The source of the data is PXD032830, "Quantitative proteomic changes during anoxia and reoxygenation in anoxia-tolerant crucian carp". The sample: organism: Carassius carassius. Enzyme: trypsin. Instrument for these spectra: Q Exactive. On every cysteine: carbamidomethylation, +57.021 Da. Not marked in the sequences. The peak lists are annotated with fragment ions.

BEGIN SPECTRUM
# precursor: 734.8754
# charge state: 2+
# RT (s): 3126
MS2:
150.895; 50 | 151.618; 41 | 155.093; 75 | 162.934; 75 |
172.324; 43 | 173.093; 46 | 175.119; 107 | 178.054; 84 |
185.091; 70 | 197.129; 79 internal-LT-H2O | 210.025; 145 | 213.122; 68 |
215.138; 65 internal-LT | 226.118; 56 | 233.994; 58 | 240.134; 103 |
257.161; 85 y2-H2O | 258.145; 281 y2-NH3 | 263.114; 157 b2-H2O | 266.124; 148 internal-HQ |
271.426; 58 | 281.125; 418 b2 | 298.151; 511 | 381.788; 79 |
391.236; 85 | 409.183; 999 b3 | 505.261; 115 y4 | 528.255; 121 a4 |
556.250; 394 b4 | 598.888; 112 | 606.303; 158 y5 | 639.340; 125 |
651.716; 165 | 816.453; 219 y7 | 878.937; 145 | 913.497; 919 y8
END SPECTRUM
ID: (ac)-THQFPPLTTEQK, probability 99%
Calculated monoisotopic mass: 1467.7358 Da
Mass error: +0.3 ppm
Share of listed intensity explained: 64%
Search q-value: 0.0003
Neutral mass: 1467.736 Da
Order taken from the database: T1-H2, P6-L7, T9-K12